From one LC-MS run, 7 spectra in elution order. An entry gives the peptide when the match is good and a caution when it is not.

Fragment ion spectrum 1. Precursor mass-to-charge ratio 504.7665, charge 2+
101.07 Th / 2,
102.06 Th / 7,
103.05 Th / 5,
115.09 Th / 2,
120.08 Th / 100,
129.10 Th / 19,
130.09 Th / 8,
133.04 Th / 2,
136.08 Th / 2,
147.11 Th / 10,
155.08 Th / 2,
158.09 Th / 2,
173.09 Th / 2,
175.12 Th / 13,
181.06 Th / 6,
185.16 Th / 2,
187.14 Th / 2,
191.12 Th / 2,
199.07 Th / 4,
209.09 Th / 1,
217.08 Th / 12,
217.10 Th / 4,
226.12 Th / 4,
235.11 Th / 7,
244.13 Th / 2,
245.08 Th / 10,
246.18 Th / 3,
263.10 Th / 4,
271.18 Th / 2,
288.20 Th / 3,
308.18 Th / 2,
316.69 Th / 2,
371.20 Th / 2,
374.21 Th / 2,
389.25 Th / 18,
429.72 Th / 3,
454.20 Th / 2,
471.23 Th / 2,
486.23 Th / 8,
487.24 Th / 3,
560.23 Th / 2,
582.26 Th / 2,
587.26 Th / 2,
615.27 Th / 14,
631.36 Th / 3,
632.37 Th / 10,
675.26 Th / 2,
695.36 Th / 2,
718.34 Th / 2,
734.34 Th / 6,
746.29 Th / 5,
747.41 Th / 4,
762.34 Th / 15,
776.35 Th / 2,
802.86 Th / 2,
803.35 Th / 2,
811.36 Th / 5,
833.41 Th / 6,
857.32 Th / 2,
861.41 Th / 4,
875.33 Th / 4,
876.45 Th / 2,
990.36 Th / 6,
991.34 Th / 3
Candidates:
1) RVDDEFVK with an M+1 precursor | 90%
Matched intensity: 56%; Neutral mass: 1007.518 Da (M+1 peak)
Annotation: 147.11 (y1) | 246.18 (y2) | 371.20 (b3) | 486.23 (b4) | 615.27 (b5) | 762.34 (b6) | 861.41 (b7) | 129.10 (y1-H2O) | 130.09 (y1-NH3) | 734.34 (y6-H2O) | 833.41 (y7-H2O) | 235.11 (b4-NH3^2) | 245.08 (int DE) | 102.06 (immonium E) | 120.08 (immonium F)

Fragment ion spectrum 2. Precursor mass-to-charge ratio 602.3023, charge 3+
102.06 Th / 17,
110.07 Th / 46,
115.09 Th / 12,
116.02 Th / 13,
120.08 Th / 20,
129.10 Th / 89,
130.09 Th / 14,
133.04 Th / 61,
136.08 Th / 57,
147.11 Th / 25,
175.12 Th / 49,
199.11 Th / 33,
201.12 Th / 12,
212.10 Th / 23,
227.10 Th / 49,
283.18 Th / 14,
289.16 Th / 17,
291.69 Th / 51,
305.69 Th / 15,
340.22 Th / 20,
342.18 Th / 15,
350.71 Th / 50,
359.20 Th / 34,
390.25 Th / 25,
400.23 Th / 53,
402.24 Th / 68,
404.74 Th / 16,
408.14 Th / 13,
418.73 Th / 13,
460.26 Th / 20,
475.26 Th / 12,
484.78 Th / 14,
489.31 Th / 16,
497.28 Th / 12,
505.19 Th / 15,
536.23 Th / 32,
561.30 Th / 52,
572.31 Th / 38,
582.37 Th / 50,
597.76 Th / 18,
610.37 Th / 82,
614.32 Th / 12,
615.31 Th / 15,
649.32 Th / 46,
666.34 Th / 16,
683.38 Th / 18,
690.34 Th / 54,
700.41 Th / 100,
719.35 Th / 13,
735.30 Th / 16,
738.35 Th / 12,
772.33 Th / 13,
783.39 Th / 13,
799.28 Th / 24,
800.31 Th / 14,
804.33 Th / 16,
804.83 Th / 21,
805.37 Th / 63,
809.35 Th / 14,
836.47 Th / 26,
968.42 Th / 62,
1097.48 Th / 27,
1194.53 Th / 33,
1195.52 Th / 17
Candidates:
1) RKN[Deamidated]PLPEYDETTPSR with an M+1 precursor | 90%
Matched intensity: 40%; Neutral mass: 1803.885 Da (M+1 peak)
Annotation: 175.12 (y1) | 359.20 (y3) | 460.26 (y4) | 561.30 (y5) | 690.34 (y6) | 805.37 (y7) | 968.42 (y8) | 1097.48 (y9) | 1194.53 (y10) | 597.76 (y10^2) | 400.23 (b3) | 497.28 (b4) | 610.37 (b5) | 305.69 (b5^2) | 836.47 (b7) | 418.73 (b7^2) | 342.18 (y3-NH3) | 582.37 (a5) | 408.14 (int EYD) | 505.19 (int PEYD) | 102.06 (immonium E) | 136.08 (immonium Y)

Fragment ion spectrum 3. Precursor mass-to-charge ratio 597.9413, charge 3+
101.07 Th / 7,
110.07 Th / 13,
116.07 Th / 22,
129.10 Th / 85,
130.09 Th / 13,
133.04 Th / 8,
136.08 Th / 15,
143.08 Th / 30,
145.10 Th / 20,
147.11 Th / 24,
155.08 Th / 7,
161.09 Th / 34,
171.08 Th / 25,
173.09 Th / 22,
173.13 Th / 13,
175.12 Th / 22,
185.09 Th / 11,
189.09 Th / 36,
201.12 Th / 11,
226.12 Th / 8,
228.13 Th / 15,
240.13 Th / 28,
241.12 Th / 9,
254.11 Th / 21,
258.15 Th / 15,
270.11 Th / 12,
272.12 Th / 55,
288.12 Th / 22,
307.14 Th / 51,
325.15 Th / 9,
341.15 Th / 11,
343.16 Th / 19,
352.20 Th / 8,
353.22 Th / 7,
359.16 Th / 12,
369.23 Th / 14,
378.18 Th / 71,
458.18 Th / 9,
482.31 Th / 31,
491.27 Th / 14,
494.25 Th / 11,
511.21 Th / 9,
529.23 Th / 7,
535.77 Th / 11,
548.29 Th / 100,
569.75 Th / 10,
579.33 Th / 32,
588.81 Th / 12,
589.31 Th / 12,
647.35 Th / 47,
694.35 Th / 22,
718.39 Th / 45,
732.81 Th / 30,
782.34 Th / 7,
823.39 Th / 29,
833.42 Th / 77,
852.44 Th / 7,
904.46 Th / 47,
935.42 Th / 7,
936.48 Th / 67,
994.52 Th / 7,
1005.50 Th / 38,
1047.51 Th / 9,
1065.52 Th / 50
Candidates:
1) GGLVGGPDQGDNYDDRR with an M+1 precursor | 65%
Neutral mass: 1790.802 Da (M+1 peak)
Annotation: 175.12 (y1) | 569.75 (y9^2) | 732.81 (y13^2) | 782.34 (y14^2) | 228.13 (b3) | 935.42 (b11-H2O) | 101.07 (immonium Q) | 136.08 (immonium Y)

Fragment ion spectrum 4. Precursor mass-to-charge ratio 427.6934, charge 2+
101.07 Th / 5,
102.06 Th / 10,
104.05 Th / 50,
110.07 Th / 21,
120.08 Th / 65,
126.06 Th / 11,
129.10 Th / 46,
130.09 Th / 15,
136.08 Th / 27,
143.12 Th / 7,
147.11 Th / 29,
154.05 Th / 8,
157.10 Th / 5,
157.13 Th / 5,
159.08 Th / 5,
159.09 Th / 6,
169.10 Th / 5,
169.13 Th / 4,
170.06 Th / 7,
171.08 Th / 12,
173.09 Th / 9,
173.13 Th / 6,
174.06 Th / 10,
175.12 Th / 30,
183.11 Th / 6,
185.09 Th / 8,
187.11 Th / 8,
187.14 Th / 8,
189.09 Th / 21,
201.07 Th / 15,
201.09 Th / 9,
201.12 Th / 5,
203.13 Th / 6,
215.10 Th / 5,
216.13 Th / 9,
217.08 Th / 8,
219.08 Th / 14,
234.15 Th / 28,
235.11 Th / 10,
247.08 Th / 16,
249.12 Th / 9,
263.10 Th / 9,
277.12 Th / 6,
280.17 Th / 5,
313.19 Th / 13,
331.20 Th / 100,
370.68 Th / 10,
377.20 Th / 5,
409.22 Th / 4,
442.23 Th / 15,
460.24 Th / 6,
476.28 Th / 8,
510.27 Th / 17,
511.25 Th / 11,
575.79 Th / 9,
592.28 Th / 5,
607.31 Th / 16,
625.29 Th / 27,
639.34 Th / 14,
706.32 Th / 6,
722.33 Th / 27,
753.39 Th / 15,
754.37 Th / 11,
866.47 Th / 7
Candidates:
1) MDFEPSK with an M+1 precursor | 99%
Matched intensity: 54%; Neutral mass: 853.372 Da (M+1 peak)
Annotation: 147.11 (y1) | 234.15 (y2) | 331.20 (y3) | 460.24 (y4) | 607.31 (y5) | 722.33 (y6) | 247.08 (b2) | 129.10 (y1-H2O) | 130.09 (y1-NH3) | 216.13 (y2-H2O) | 313.19 (y3-H2O) | 442.23 (y4-H2O) | 219.08 (a2) | 157.10 (int PS-CO) | 185.09 (int PS) | 235.11 (int DF-CO) | 249.12 (int FE-CO) | 263.10 (int DF) | 277.12 (int FE) | 102.06 (immonium E) | 104.05 (immonium M) | 120.08 (immonium F)

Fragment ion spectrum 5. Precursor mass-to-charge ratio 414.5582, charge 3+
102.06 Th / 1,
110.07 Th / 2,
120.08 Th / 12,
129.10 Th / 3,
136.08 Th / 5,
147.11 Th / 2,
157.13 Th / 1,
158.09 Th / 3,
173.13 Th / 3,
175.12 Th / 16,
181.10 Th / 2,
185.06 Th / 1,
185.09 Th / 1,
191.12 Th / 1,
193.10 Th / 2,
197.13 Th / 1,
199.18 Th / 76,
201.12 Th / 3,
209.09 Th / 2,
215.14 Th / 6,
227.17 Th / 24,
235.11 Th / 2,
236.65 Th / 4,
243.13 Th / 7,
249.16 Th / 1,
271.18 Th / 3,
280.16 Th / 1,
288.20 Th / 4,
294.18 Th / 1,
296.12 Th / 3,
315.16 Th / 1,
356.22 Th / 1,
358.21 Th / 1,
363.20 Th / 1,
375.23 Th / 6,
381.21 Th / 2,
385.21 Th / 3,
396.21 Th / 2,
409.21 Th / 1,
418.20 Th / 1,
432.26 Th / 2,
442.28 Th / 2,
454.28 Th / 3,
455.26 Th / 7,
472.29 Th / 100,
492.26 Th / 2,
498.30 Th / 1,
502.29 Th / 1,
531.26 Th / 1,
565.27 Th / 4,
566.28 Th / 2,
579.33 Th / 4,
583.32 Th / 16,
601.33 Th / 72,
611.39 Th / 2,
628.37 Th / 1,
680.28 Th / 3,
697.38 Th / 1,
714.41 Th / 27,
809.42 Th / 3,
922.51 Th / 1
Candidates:
1) VGYIETPHGLR | 65%
2) GGSPSSLPSPSLR | 15%
More than one sequence is compatible with the scan.
Neutral mass: 1240.653 Da
Annotation (best match): 175.12 (y1) | 288.20 (y2) | 579.33 (y5) | 809.42 (y7) | 922.51 (y8) | 158.09 (y1-NH3) | 271.18 (y2-NH3) | 129.10 (a2) | 102.06 (immonium E) | 110.07 (immonium H) | 136.08 (immonium Y)

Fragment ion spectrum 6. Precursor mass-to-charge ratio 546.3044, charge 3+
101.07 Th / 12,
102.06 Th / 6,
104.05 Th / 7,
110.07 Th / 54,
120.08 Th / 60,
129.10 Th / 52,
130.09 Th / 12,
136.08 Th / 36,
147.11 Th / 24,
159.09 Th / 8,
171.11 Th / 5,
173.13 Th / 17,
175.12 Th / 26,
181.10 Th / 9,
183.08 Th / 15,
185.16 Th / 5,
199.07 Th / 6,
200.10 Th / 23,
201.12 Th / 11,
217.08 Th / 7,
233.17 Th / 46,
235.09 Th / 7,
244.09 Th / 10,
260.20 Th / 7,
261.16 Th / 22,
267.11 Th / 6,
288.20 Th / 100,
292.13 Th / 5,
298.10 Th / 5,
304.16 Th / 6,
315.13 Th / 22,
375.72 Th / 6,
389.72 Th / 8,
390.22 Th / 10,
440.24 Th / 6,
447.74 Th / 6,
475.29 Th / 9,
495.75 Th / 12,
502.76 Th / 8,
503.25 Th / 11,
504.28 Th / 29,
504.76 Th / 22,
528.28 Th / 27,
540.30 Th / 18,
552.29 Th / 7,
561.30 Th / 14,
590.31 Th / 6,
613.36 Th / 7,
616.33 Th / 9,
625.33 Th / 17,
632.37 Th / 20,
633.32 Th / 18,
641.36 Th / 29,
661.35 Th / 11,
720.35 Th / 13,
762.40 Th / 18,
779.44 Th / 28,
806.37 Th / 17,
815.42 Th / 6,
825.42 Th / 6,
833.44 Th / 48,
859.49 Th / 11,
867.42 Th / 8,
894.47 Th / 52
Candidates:
1) RLD[Methyl]ELHTELQQLK | 45%
2) RLDE[Methyl]LHTELQQLK | 25%
3) R[Methyl]LDELHTELQQLK | 20%
Positional isomers that this scan does not fully resolve.
Neutral mass: 1635.891 Da
Annotation (best match): 147.11 (y1) | 260.20 (y2) | 859.49 (y7) | 528.28 (b4) | 641.36 (b5) | 389.72 (b6^2) | 440.24 (b7^2) | 504.76 (b8^2) | 561.30 (b9^2) | 625.33 (b10^2) | 129.10 (y1-H2O) | 130.09 (y1-NH3) | 495.75 (b8-H2O^2) | 552.29 (b9-H2O^2) | 616.33 (b10-H2O^2) | 613.36 (a5) | 540.30 (parent-H2O^3) | 101.07 (immonium Q) | 102.06 (immonium E) | 110.07 (immonium H)

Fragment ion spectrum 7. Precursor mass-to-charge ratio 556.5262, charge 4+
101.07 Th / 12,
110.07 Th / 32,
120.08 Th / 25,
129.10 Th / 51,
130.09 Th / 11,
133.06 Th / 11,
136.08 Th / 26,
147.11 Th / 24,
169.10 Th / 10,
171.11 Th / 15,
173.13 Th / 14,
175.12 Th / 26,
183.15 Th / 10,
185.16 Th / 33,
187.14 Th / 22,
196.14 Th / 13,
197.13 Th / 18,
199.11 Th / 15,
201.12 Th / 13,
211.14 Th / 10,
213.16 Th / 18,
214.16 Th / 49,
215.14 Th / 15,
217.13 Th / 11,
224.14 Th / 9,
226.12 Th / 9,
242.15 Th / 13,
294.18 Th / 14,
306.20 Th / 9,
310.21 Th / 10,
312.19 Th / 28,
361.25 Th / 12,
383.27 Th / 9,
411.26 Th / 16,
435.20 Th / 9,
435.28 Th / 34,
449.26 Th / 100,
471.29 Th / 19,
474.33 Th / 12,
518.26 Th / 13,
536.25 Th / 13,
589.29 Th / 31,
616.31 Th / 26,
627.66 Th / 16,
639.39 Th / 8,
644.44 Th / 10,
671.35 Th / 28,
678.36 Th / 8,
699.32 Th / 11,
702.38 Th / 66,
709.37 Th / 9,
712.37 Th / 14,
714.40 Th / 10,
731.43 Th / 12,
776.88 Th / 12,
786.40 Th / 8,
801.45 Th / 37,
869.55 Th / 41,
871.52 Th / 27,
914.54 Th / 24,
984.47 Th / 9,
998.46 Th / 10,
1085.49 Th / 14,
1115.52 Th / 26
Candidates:
1) ISGASEKDIVHSGLEYTMER with an M+1 precursor | 90%
Matched intensity: 13%; Neutral mass: 2222.076 Da (M+1 peak)
Annotation: 175.12 (y1) | 435.20 (y3) | 536.25 (y4) | 699.32 (y5) | 998.46 (y8) | 1085.49 (y9) | 201.12 (b2) | 173.13 (a2) | 110.07 (immonium H) | 136.08 (immonium Y)

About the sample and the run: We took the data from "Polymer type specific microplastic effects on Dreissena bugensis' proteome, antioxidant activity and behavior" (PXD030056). The sample material stems from Dreissena rostriformis bugensis. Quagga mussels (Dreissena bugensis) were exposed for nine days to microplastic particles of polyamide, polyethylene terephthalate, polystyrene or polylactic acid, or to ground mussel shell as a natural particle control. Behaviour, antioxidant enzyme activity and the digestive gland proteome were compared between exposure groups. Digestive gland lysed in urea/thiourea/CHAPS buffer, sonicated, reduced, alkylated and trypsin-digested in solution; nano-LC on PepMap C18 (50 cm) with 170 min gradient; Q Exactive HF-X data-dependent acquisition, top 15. Conditions of this sample: material: digestive gland. Proteins were subjected to digestion with trypsin. Acquisition instrument: Q Exactive HF-X.